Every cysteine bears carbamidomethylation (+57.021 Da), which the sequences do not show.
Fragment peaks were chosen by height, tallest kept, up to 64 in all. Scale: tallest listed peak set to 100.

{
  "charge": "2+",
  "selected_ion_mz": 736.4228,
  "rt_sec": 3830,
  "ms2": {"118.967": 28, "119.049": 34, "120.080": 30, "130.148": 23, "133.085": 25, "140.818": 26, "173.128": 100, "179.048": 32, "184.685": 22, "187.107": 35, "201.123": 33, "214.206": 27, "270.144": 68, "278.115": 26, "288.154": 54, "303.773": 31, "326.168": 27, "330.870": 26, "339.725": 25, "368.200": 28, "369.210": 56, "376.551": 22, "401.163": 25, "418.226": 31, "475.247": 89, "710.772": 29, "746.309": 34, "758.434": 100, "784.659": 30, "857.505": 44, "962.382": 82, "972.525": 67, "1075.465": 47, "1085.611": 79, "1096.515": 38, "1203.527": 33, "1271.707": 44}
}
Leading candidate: SLSVIDVGLLGPSSK 0.99
Mods: none
Precursor mass error: +1.1 ppm
Explained intensity: 52%
Backbone bonds with an ion: 8 of 14
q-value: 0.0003
Measured neutral mass: 1470.831 Da
Residues the ladder does not order: S1-L2, G8-L10, P12-K15
Explained peaks: 418.226 -> y4 | 475.247 -> y5 | 758.434 -> y8 | 857.505 -> y9 | 972.525 -> y10 | 1085.611 -> y11 | 1271.707 -> y13 | 201.123 -> b2 | 288.154 -> b3 | 270.144 -> b3-H2O | 369.210 -> b4-H2O | 173.128 -> a2 | 187.107 -> internal SV

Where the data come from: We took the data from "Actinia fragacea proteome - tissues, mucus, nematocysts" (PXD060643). Material from Actinia fragacea was analysed. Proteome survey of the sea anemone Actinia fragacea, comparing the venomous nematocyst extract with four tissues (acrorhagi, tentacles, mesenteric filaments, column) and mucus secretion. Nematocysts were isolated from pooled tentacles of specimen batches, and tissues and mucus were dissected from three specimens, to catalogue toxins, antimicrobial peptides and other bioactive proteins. Digest: trypsin. The peptides were measured on Q Exactive HF.